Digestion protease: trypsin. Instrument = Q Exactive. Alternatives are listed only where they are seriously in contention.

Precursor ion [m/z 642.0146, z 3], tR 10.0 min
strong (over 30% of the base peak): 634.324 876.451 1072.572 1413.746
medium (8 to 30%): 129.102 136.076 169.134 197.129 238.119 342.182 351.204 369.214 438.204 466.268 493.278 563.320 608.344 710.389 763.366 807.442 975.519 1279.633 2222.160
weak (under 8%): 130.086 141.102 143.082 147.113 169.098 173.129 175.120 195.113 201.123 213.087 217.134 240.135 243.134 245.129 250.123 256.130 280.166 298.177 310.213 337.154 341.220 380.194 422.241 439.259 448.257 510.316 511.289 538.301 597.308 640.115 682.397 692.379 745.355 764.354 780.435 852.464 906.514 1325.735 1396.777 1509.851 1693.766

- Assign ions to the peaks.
  m/z 129.102: y1-H2O
m/z 130.086: y1-NH3
m/z 141.102: int. AP-CO
m/z 143.082: b2
m/z 147.113: y1
m/z 169.098: int. AP
m/z 169.134: int. PV-CO
m/z 173.129: int. SI-CO
m/z 195.113: int. PP
m/z 197.129: int. PV
m/z 201.123: int. SI
m/z 217.134: int. PF-CO
m/z 238.119: int. PAS-H2O
m/z 240.135: b3
m/z 243.134: int. LE
m/z 245.129: int. PF
m/z 250.123: y2
m/z 256.130: int. PAS
m/z 280.166: int. SIP-H2O
m/z 298.177: int. SIP
m/z 310.213: int. PVL
m/z 337.154: y3
m/z 342.182: int. PPF
m/z 369.214: int. PASI
m/z 380.194: b5-H2O
m/z 438.204: y4
m/z 439.259: int. PVLE
m/z 466.268: int. PASIP
m/z 493.278: b6-H2O
m/z 511.289: b6
m/z 538.301: int. PPFPV
m/z 563.320: int. PASIPP
m/z 608.344: b7
m/z 634.324: y6
m/z 745.355: y7-H2O
m/z 763.366: y7
m/z 807.442: y15²⁺
m/z 852.464: b9
m/z 876.451: y8
m/z 975.519: y9
m/z 1072.572: y10
m/z 1413.746: y13

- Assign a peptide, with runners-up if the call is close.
  AAPASIPPFPVLEPVTSCK (99%)